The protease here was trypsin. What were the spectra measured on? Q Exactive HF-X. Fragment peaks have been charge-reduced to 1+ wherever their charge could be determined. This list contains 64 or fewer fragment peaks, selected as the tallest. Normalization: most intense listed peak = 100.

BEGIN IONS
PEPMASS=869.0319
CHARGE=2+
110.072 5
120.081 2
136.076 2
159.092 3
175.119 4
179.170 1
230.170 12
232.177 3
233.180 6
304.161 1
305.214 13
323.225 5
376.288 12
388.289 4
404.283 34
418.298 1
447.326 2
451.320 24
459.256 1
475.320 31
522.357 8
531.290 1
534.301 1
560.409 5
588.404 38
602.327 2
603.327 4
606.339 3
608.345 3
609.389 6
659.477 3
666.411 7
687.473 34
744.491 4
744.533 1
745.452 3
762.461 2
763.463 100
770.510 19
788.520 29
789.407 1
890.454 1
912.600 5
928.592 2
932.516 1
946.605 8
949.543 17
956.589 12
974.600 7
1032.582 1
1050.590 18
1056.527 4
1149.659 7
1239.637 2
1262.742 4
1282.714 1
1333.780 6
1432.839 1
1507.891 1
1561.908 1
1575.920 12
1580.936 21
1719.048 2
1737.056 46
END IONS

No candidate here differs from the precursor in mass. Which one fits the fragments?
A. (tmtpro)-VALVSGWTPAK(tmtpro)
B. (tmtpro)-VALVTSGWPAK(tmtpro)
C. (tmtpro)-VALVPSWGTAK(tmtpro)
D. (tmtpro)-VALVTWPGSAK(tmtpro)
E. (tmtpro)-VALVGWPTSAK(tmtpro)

(D)

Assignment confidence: 99%
Ion assignments: y5 763.46 | prec 1737.06 | b3 588.40 | b4 687.47 | b1 404.28 | b2 475.32 | b5 788.52 | y1 451.32 | b5-18 770.51 | y7 1050.59 | y6 949.54 | cleaved tag 305.21 | b6-18 956.59 | a1 376.29 | y2 522.36 | a6 946.61 | y8 1149.66 | b6 974.60 | y4 666.41 | y3 609.39 | y10 1333.78 | a3 560.41 | y9 1262.74 | a4 659.48 | y5-18 745.45 | immonium W 159.09 | a2 447.33 | y7-18 1032.58 | y6-17 932.52